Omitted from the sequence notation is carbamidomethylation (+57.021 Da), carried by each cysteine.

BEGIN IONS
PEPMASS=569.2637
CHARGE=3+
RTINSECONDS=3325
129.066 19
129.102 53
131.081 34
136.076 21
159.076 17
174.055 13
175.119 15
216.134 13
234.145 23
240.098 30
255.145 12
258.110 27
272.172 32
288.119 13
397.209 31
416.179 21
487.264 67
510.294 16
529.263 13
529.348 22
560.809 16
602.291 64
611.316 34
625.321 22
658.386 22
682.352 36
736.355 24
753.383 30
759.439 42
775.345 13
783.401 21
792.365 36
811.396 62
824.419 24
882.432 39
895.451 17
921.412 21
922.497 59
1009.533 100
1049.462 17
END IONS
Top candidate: SAEQIQQEW(kyn)DTNPR
Confidence: probable
Molecular formula: C70H108N22O28
Calculated monoisotopic mass: 1704.7703 Da
Mass error: -0.6 ppm
Intensity explained: 31%
Bonds covered: 11 of 13
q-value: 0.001
Protein match: Isocitrate lyase (icl, P9WKK7)
Observed mass: 1704.769 Da
Order not shown by the fragments: S1-A2, T11-N12
Marked peaks: 131.08 is a2; 159.08 is b2; 175.12 is y1; 255.15 is y2-17; 272.17 is y2; 288.12 is b3; 416.18 is b4; 487.26 is y4; 529.26 is b5; 602.29 is y5; 775.35 is y6-17; 792.37 is y6; 921.41 is y7; 1049.46 is y8

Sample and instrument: This sample is of Mycobacterium tuberculosis H37Rv origin. Enzyme: trypsin. Instrument: Orbitrap Eclipse.